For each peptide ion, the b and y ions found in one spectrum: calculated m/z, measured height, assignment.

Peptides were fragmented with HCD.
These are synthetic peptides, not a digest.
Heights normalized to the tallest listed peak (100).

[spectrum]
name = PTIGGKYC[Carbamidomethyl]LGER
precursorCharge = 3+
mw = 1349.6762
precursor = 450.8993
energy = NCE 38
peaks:
175.1190  34 [y1+]
181.0951  25 [y3++]
199.1077  22 [b2+]
304.1616  3 [y2+]
361.1830  32 [y3+]
463.2317  11 [y7++]
474.2671  33 [y4+]
491.7424  7 [y8++]
520.2531  26 [y9++]
554.3297  1 [b6+]
576.7952  6 [y10++]
627.3190  2 [y11++]
634.2977  73 [y5+]
797.3610  100 [y6+]
925.4560  5 [y7+]
982.4775  12 [y8+]
1039.4989  70 [y9+]
1152.5830  1 [y10+]

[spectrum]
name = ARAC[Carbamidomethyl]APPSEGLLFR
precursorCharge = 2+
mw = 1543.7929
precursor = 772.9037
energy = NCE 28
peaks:
175.1190  50 [y1+]
228.1455  17 [b2+]
299.1826  8 [b3+]
322.1874  6 [y2+]
459.2133  11 [b4+]
499.2296  17 [b10++]
508.2822  42 [y9++]
530.2504  36 [b5+]
555.7717  8 [b11++]
605.3770  64 [y5+]
612.3137  11 [b12++]
627.3032  6 [b6+]
737.3852  8 [y13++]
918.5043  14 [y8+]
940.4305  50 [b9+]
997.4520  17 [b10+]
1015.5571  100 [y9+]
1086.5942  14 [y10+]
1110.5360  22 [b11+]
1223.6201  22 [b12+]
1246.6249  14 [y11+]
1317.6620  36 [y12+]
1370.6885  28 [b13+]

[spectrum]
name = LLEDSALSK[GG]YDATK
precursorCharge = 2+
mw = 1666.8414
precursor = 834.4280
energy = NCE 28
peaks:
147.1128  6 [y1+]
227.1754  46 [b2+]
248.1605  11 [y2+]
319.1976  14 [y3+]
356.2180  11 [b3+]
434.2245  16 [y4+]
471.2449  11 [b4+]
520.2745  3 [y8++]
555.7931  1 [y9++]
558.2770  5 [b5+]
597.2878  29 [y5+]
599.3091  7 [y10++]
629.3141  21 [b6+]
656.8226  8 [y11++]
721.3439  31 [y12++]
742.3981  8 [b7+]
777.8859  30 [y13++]
829.4302  3 [b8+]
839.4258  25 [y6+]
926.4578  100 [y7+]
1039.5419  65 [y8+]
1071.5681  4 [b9+]
1110.5790  36 [y9+]
1197.6110  34 [y10+]
1234.6313  3 [b10+]
1312.6379  43 [y11+]
1349.6583  3 [b11+]
1420.6954  2 [b12+]
1441.6805  41 [y12+]
1521.7432  2 [b13+]
1554.7646  2 [y13+]

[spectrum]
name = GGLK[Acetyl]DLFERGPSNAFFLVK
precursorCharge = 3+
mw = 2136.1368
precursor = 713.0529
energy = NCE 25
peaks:
147.1128  2 [y1+]
228.1343  5 [b3+]
246.1812  2 [y2+]
398.2398  12 [b4+]
511.7871  3 [y9++]
513.2667  5 [b5+]
529.7851  2 [b9++]
558.2958  2 [b10++]
618.3484  8 [y11++]
626.3508  4 [b6+]
653.4021  2 [y5+]
682.8697  15 [y12++]
724.4392  1 [y6+]
742.8782  2 [b14++]
756.4039  36 [y13++]
773.4192  2 [b7+]
812.9459  28 [y14++]
816.4125  1 [b15++]
838.4822  2 [y7+]
870.4594  100 [y15++]
889.9467  2 [b16++]
902.4618  2 [b8+]
925.5142  2 [y8+]
946.4887  2 [b17++]
955.5121  46 [y16++]
1012.0542  2 [y17++]
1022.5670  2 [y9+]
1079.5884  3 [y10+]
1115.5844  2 [b10+]

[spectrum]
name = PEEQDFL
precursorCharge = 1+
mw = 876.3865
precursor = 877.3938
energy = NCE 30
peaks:
132.1019  12 [y1+]
227.1026  100 [b2+]
279.1703  12 [y2+]
356.1452  79 [b3+]
484.2038  46 [b4+]
522.2559  5 [y4+]
599.2308  92 [b5+]
746.2991  13 [b6+]

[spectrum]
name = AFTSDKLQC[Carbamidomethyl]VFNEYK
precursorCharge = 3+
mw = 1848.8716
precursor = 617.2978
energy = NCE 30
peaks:
147.1128  13 [y1+]
219.1128  38 [b2+]
220.1130  4 [y3++]
310.1761  29 [y2+]
320.1605  6 [b3+]
439.2187  5 [y3+]
480.2182  2 [y7++]
553.2617  15 [y4+]
664.8370  13 [y10++]
700.3301  34 [y5+]
722.3505  14 [y11++]
763.3985  3 [b7+]
765.8665  38 [y12++]
799.3985  15 [y6+]
816.3903  100 [y13++]
889.9246  5 [y14++]
959.4291  25 [y7+]
1087.4877  20 [y8+]
1200.5718  15 [y9+]

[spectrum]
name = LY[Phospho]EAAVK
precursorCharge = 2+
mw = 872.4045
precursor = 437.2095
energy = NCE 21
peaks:
147.1128  53 [y1+]
246.1812  15 [y2+]
317.2183  11 [y3+]
357.1210  49 [b2+]
388.2554  17 [y4+]
486.1636  17 [b3+]
517.2980  71 [y5+]
557.2007  19 [b4+]
628.2378  45 [b5+]
727.3062  18 [b6+]
760.3277  100 [y6+]

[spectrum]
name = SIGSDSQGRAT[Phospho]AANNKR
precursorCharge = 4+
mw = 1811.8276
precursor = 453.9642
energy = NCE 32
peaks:
175.1190  34 [y1+]
201.1234  38 [b2+]
258.1448  4 [b3+]
266.1535  7 [y4++]
301.6721  6 [y5++]
337.1906  9 [y6++]
417.2568  15 [y3+]
451.8843  8 [y12+++]
531.2997  34 [y4+]
569.7775  39 [y10++]
602.3369  26 [y5+]
633.8068  13 [y11++]
673.3740  23 [y6+]
677.3228  100 [y12++]
734.8362  36 [y13++]

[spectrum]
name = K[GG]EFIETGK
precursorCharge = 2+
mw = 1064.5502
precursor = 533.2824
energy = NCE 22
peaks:
147.1128  21 [y1+]
204.1343  16 [y2+]
305.1819  41 [y3+]
372.1878  59 [b2+]
434.2245  46 [y4+]
519.2562  21 [b3+]
547.3086  24 [y5+]
632.3402  35 [b4+]
694.3770  100 [y6+]
761.3828  40 [b5+]
823.4196  21 [y7+]
862.4305  16 [b6+]
919.4520  25 [b7+]

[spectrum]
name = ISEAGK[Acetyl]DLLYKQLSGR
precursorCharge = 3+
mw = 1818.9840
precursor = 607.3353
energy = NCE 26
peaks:
201.1234  11 [b2+]
232.1404  1 [y2+]
319.1725  2 [y3+]
330.1660  2 [b3+]
344.7086  1 [y6++]
401.2031  2 [b4+]
426.2403  2 [y7++]
432.2565  2 [y4+]
482.7823  1 [y8++]
539.3244  3 [y9++]
560.3151  5 [y5+]
596.8379  6 [y10++]
681.8906  4 [y11++]
688.4100  3 [y6+]
710.4014  38 [y12++]
745.9199  47 [y13++]
810.4412  61 [y14++]
851.4734  4 [y7+]
853.9572  100 [y15++]
856.4411  1 [b8+]
964.5574  3 [y8+]
1077.6415  2 [y9+]
1192.6685  2 [y10+]